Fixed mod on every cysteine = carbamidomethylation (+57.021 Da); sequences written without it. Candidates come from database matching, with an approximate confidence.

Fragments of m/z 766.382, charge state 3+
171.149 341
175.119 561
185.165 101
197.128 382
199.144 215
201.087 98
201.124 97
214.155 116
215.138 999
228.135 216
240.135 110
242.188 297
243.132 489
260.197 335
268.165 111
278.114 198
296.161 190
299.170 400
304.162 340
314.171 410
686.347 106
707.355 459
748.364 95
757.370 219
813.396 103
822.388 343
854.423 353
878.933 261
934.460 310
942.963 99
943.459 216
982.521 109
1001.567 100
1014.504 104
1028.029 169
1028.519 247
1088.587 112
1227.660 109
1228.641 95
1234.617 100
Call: ELAVQIKEECDKFGSSSEIK, strong
PTMs: only the fixed ones
Elemental formula: C98H161N25O36S
Calculated mass: 2296.1257 Da
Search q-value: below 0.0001
Protein's organism: Phaeodactylum tricornutum
Residues the ladder does not order: E1-L2, K7-D11, G14-E18, I19-K20
Marked peaks: a2 = 215.138; internal VQ = 228.135; y2-H2O = 242.188; b2 = 243.132; y2 = 260.197; b3-H2O = 296.161; internal AVQ = 299.170; b3 = 314.171; y7 = 707.355; y14^2+ = 822.388; y8 = 854.423; y15^2+ = 878.933; y16^2+ = 942.963; y16^2+ isotope = 943.459; y9 = 982.521

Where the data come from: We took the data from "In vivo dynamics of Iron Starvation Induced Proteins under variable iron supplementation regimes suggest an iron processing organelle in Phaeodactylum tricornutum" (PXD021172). The sample was sourced from Phaeodactylum tricornutum. The sample: material: cells. Digestion enzyme: trypsin. Instrument used: Q Exactive Plus.